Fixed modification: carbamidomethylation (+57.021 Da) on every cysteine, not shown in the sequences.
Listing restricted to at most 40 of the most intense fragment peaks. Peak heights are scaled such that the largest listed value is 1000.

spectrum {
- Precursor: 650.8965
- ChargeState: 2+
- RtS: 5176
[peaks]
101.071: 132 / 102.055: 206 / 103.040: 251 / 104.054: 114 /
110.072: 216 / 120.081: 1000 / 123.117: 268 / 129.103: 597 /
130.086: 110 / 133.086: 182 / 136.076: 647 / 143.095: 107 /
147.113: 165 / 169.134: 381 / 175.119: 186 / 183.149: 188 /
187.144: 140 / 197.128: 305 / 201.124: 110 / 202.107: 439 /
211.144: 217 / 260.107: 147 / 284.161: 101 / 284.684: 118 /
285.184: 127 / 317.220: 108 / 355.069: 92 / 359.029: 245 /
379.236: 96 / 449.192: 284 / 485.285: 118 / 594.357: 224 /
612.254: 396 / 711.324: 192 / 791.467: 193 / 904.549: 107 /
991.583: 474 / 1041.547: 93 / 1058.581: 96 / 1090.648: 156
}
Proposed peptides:
#1 IPVSIFLVN[Deamidated]GIK (0.95)
Mods: deamidation on N9; Elemental formula: C63H105N13O16; Calculated mass: 1299.7802 Da; Intensity explained: 40%; Bond coverage: 7 of 11; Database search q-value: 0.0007; Measured neutral mass: 1299.778 Da
Peak identities:
| m/z | ion |
|---|---|
| 147.113 | y1 |
| 317.220 | y3 |
| 791.467 | y7 |
| 904.549 | y8 |
| 991.583 | y9 |
| 1090.648 | y10 |
| 594.357 | y11(2+) |
| 211.144 | b2 |
| 129.103 | y1-18 |
| 130.086 | y1-17 |
| 379.236 | b4-18 |
| 183.149 | a2 |
| 284.161 | internal PVS |
| 120.081 | immonium F |

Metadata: Digestion protease: trypsin. Precursors were fragmented using HCD; instrument: Q Exactive HF-X.